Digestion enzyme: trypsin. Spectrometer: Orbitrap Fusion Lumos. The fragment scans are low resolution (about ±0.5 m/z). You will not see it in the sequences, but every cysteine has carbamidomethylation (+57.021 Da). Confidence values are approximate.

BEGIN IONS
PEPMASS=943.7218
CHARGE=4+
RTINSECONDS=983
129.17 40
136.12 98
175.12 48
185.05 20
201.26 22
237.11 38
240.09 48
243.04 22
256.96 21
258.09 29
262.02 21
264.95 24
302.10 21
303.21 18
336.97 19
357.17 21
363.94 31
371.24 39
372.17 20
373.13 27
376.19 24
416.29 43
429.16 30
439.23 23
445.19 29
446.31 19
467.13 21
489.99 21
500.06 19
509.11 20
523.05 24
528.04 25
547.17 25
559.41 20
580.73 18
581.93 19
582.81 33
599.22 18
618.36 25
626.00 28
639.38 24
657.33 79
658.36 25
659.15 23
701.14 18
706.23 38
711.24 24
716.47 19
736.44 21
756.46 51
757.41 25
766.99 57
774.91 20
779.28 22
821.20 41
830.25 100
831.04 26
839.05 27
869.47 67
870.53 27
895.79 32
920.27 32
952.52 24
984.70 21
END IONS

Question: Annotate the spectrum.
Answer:
m/z 175.12: y1
m/z 303.21: y2
m/z 416.29: y3
m/z 657.33: y5
m/z 756.46: y6
m/z 869.47: y7
m/z 984.70: y8
m/z 774.91: y12++
m/z 839.05: y13++
m/z 895.79: y14++
m/z 952.52: y15++
m/z 258.09: b2
m/z 371.24: b3
m/z 559.41: b5
m/z 240.09: b2-H2O
m/z 136.12: Y immonium
m/z 658.36: y5 M+1
m/z 757.41: y6 M+1
m/z 870.53: y7 M+1

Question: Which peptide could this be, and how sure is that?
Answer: EKLSTCEAEDIATYEQNLQQWHLDLVQLIQR
Confidence in the match: 99%
Lower-ranked matches: none